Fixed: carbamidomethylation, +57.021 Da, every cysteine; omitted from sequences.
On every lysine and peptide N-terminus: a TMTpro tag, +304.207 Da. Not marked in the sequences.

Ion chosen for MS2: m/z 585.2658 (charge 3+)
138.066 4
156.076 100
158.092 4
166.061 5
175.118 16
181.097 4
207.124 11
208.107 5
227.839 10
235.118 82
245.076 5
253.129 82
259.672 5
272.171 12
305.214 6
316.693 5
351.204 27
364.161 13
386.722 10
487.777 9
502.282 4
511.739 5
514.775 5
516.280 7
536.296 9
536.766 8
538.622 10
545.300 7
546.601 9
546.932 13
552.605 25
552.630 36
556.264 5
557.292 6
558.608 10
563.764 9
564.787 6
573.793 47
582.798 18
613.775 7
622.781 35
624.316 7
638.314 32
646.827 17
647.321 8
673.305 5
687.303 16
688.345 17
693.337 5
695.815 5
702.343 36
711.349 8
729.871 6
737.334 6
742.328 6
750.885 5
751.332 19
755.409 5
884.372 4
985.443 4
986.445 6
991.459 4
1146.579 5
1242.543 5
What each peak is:
ion	m/z
y_1-H2O+	138.066
y_1+	156.076
y_2-H2O+	235.118
internal DE	245.076
y_2+	253.129
b_2++	259.672
tag ion	305.214
b_3++	316.693
b_4-H3PO4++	351.204
y_3-NH3+	364.161
b_5-H3PO4++	386.722
b_8-H3PO4++	516.280
p-H3PO4+++	552.605
b_8-H2O++	556.264
b_9-H3PO4++	573.793
b_9-H2O++	613.775
b_9++	622.781
b_10-H3PO4++	638.314
b_10++	687.303
b_11-H3PO4++	702.343
b_11-H2O++	742.328
b_11++	751.332
y_8+	884.372
b_9-H3PO4+	1146.579
Call: GRNS[+79.9663]ATSADEQPH
P(correct): 0.99
Modifications: phosphorylation on S4
Molecular formula: C61[13C]7H110N21[15N]2O29P
Theoretical neutral mass: 1752.7753 Da
Precursor error: +0.2 ppm
Explained intensity: 63%
Cleavages seen: 7 of 12
Protein: Serine/threonine-protein kinase MARK2 (MARK2, Q7KZI7)
Precursor neutral mass: 1752.776 Da
Specificity: one end was not made by the enzyme
Stretches of unproven order: G1-R2, S4-A5, T6-D9

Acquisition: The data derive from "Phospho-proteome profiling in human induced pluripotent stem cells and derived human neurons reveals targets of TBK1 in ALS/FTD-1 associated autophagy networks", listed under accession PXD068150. Species of origin: Homo sapiens. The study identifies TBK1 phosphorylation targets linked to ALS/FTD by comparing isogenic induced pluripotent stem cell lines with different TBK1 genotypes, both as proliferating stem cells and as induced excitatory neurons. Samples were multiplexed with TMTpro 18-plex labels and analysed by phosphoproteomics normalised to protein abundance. Experimental condition: method: TMTpro 18-plex, Orbitrap HCD MS2. enzyme=trypsin. Fragmentation technique: HCD.